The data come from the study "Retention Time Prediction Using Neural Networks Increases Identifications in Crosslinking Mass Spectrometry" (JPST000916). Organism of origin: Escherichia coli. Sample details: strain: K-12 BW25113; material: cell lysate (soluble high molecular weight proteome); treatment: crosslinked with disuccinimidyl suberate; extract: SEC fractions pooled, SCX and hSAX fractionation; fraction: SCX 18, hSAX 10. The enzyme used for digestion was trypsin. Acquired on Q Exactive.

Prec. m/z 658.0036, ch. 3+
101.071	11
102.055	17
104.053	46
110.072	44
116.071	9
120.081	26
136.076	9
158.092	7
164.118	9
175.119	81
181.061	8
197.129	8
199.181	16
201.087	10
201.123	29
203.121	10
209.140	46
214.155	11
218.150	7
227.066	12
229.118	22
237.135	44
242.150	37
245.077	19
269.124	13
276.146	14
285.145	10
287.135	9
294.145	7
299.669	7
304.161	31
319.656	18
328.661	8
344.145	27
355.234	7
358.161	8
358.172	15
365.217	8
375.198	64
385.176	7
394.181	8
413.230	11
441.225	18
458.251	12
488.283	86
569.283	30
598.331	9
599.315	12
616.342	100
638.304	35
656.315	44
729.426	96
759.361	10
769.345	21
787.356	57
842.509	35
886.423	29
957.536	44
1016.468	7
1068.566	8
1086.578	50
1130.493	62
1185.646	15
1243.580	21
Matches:
1. HVGFQSMVEDILQIAER, 0.99
PTMs: none
Formula: C86H138N24O27S
Theoretical neutral mass: 1970.9884 Da
Mass error: +0.3 ppm
Backbone bonds with an ion: 14 of 16
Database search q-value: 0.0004
Measured neutral mass: 1970.989 Da
Stretches of unproven order: H1-V2, G3-F4
Fragment matches:
  101.071 immonium Q
  102.055 immonium E
  104.053 immonium M
  110.072 immonium H
  120.081 immonium F
  158.092 y1-NH3
  175.119 y1
  201.087 int. AE
  201.123 int. VE-CO
  209.140 a2
  214.155 int. LQ-CO
  227.066 int. ED-H2O
  229.118 int. VE
  237.135 b2
  242.150 int. LQ
  245.077 int. ED
  276.146 b3-H2O
  285.145 b5(2+)
  287.135 y2-NH3
  299.669 y5-H2O(2+)
  304.161 y2
  319.656 b6-H2O(2+)
  328.661 b6(2+)
  344.145 int. VED
  355.234 int. ILQ
  358.161 int. EDI
  358.172 y3-NH3
  365.217 y6(2+)
  375.198 y3
  385.176 b7-H2O(2+)
  394.181 b7(2+)
  413.230 a4
  441.225 b4
  488.283 y4
  569.283 b5
  598.331 y5-H2O
  599.315 y5-NH3
  616.342 y5
  638.304 b6-H2O
  656.315 b6
  729.426 y6
  759.361 a7
  769.345 b7-H2O
  787.356 b7
  842.509 y7
  886.423 b8
  957.536 y8
  1068.566 y9-H2O
  1086.578 y9
  1130.493 b10
  1185.646 y10
  1243.580 b11